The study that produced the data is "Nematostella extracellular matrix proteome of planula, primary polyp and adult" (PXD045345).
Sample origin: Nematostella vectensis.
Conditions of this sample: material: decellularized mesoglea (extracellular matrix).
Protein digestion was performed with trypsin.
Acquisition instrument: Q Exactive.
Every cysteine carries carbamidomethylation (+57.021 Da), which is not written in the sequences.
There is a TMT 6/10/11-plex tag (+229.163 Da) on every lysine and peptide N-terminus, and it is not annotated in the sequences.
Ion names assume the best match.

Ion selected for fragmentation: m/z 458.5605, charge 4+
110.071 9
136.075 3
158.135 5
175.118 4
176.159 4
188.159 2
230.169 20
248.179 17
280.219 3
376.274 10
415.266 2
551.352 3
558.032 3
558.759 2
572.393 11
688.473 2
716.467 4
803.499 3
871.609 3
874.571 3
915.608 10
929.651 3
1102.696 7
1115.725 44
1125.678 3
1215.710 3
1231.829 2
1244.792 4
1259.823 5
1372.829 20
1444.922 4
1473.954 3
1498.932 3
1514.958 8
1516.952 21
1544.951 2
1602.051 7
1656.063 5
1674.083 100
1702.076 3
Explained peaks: 376.274 = y1 +K | 572.393 = y3 +PV | 929.651 = y4 +K | 1244.792 = y7 +ESV | 716.467 = b2 +KE | 803.499 = b3 +S | 1259.823 = b5 +VK | 688.473 = a2 | 1231.829 = a5 | 230.169 = intact tag
Match: KESVKPVK (confidence 0.90)
Monoisotopic mass: 1830.2114 Da
Mass error: +0.8 ppm
Cleavages seen: 6 of 7
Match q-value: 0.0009
Organism: Nematostella vectensis
Residues the ladder does not order: P6-V7